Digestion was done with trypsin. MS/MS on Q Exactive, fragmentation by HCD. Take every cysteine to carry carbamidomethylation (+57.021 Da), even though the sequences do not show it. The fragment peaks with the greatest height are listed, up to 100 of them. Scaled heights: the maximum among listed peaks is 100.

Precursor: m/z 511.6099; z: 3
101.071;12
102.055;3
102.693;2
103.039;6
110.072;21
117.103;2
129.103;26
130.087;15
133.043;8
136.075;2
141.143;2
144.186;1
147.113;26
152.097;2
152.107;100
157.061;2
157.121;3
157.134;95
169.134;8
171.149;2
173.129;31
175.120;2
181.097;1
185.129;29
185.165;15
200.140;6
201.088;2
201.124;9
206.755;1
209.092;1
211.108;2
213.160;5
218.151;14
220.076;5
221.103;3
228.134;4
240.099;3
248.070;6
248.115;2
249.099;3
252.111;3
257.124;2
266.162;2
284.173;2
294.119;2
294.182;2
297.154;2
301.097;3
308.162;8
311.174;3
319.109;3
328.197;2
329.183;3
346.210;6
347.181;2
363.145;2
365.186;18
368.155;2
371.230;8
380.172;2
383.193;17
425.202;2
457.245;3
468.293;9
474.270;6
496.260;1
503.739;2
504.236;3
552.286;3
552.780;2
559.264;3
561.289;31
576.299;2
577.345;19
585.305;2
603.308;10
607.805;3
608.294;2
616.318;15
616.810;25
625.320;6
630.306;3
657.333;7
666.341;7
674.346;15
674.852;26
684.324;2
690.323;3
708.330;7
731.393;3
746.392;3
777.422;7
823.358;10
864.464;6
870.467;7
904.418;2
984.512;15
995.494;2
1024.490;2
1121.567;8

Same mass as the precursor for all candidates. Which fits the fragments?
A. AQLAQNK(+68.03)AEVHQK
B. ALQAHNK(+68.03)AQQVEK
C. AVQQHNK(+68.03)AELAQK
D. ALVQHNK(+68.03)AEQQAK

D, peptide ALVQHNK(+68.03)AEQQAK.

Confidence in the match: 99%
Fragment assignments:
ion	m/z
y_1	147.113
y_2	218.151
y_3	346.210
y_4	474.270
y_5	603.308
y_6	674.346
y_7	870.467
y_8	984.512
y_9	1121.567
y_9++	561.289
y_10++	625.320
y_11++	674.852
y_12++	731.393
b_2	185.129
y_1-H2O	129.103
y_1-NH3	130.087
y_2-H2O	200.140
y_2-NH3	201.124
y_3-H2O	328.197
y_3-NH3	329.183
y_4-NH3	457.245
y_5-H2O	585.305
y_9-H2O++	552.286
y_9-NH3++	552.780
y_10-H2O++	616.318
y_10-NH3++	616.810
y_11-NH3++	666.341
a_2	157.134
LV-CO internal	185.165
AE internal	201.088
LV internal	213.160
VQ internal	228.134
HN internal	252.111
QQ internal	257.124
NK(+68.03) internal	311.174
Q immonium	101.071
E immonium	102.055
H immonium	110.072